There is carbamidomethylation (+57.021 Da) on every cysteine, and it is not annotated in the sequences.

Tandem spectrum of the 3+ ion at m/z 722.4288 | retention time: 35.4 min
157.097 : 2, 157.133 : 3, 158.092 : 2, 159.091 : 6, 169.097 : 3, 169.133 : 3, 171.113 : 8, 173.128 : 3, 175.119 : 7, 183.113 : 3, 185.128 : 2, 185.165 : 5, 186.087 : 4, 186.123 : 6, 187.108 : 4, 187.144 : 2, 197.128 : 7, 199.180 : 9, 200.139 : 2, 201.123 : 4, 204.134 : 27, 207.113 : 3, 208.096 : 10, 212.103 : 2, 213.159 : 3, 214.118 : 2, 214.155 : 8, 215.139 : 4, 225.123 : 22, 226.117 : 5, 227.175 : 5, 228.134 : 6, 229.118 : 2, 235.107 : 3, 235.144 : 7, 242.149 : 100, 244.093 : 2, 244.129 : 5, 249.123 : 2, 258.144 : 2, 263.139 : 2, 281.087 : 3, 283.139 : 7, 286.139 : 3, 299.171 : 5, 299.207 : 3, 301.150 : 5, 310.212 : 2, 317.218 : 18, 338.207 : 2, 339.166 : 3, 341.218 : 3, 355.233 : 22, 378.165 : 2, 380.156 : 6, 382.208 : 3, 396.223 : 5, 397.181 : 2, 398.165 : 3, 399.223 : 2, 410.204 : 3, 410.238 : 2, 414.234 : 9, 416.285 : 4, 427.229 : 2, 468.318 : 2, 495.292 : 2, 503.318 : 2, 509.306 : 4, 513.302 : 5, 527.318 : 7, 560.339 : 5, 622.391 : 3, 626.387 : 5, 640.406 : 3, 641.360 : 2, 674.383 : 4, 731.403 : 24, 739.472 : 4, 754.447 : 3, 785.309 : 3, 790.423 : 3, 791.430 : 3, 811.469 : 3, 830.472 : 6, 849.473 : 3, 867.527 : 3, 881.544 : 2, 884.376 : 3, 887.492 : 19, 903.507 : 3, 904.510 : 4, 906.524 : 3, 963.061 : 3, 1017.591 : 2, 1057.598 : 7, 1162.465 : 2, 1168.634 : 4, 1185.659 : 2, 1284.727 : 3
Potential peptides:
#1 LQIIGN(deam)KLVQGLGVGNGSVIGK [likely]
Annotated peaks:
- 204.13: y2
- 317.22: y3
- 416.29: y4
- 503.32: y5
- 560.34: y6
- 674.38: y7
- 731.40: y8
- 830.47: y9
- 887.49: y10
- 1057.60: y12
- 1185.66: y13
- 1284.73: y14
- 849.47: y18++
- 242.15: b2
- 355.23: b3
- 468.32: b4
- 881.54: b8
- 186.12: y2-H2O
- 187.11: y2-NH3
- 299.21: y3-H2O
- 1168.63: y13-NH3
- 754.45: y16-H2O++
- 1017.59: y21-H2O++
- 225.12: b2-NH3
- 338.21: b3-NH3
- 214.16: a2
- 157.10: GV internal
- 158.09: QG-CO internal
- 171.11: IG internal
- 185.17: LV-CO internal
- 186.09: QG internal
- 199.18: II-CO internal
- 200.14: VQ-CO internal
- 213.16: LV internal
- 214.12: GVG internal
- 227.18: II internal
- 228.13: VQ internal
- 244.13: N(deam)K internal
- 286.14: IGN(deam) internal
- 299.17: QGL internal
- 301.15: GN(deam)K internal
- 341.22: LVQ internal
- 399.22: IIGN(deam) internal
- 414.23: IGN(deam)K internal

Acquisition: Proteins were digested with trypsin. Peptides were fragmented with HCD and the spectra were recorded on Q Exactive.